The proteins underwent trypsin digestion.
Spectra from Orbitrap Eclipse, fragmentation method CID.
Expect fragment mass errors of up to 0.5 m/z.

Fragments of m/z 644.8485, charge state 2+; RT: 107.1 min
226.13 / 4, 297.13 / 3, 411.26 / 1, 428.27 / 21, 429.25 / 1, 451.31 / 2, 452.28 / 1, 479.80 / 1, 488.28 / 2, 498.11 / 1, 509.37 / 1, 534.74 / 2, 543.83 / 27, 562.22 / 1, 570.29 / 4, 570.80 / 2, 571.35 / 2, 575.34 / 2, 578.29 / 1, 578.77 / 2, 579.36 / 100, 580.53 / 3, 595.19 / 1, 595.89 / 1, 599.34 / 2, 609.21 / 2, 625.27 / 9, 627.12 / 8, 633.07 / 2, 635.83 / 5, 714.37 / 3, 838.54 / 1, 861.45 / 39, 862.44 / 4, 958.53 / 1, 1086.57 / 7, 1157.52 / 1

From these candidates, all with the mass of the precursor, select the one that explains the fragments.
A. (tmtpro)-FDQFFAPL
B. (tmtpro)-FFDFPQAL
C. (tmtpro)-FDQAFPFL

Choice B, (tmtpro)-FFDFPQAL.

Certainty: near certain
Assigned peaks: 861.45 = b4 | 428.27 = y4 | 1086.57 = b6 | 635.83 = precursor-H2O(2+) | 862.44 = b4 isotope | 714.37 = b3 | 575.34 = y5 | 599.34 = b2 | 958.53 = b5 | 429.25 = y4 isotope